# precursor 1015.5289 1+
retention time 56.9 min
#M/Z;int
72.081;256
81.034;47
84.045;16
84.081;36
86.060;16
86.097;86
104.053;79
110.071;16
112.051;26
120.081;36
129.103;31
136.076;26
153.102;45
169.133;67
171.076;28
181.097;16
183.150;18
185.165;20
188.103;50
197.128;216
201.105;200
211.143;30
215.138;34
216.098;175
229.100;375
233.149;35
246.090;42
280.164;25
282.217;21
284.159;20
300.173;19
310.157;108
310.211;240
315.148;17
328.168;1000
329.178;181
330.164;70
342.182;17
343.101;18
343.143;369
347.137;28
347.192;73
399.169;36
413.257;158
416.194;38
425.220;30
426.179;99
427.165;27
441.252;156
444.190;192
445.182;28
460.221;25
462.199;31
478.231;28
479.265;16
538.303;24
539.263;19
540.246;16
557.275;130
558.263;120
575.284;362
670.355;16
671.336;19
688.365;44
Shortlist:
1) MPVIPMNTI (0.99)
From protein: UDP-N-acetylglucosamine--peptide N-acetylglucosaminyltransferase 110 kDa subunit (OGT, O15294)
Species: Homo sapiens
Neutral mass: 1014.522 Da
Labelled peaks: 72.081 -> immonium V, 86.097 -> immonium L/I, 104.053 -> immonium M, 169.133 -> int. PV-CO, 183.150 -> int. IP-CO, 188.103 -> int. NT-CO, 197.128 -> int. PV, 201.105 -> a2, 211.143 -> int. IP, 215.138 -> y2-H2O, 216.098 -> int. NT, 229.100 -> b2, 233.149 -> y2, 246.090 -> int. MN, 300.173 -> a3, 310.211 -> int. PVI, 328.168 -> b3, 329.178 -> y3-H2O, 342.182 -> int. IPM, 343.143 -> int. PMN, 347.137 -> int. MNT, 347.192 -> y3, 413.257 -> a4, 441.252 -> b4, 444.190 -> int. PMNT, 460.221 -> y4-H2O, 478.231 -> y4, 538.303 -> b5, 557.275 -> y5-H2O, 558.263 -> y5-NH3, 575.284 -> y5, 670.355 -> y6-H2O, 671.336 -> y6-NH3, 688.365 -> y6

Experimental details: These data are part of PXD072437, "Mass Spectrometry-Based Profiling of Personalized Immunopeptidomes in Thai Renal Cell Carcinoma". The sample is from Homo sapiens. Take into account that no protease digestion was applied to these peptides. The mass spectrometer used for acquisition was Q Exactive HF.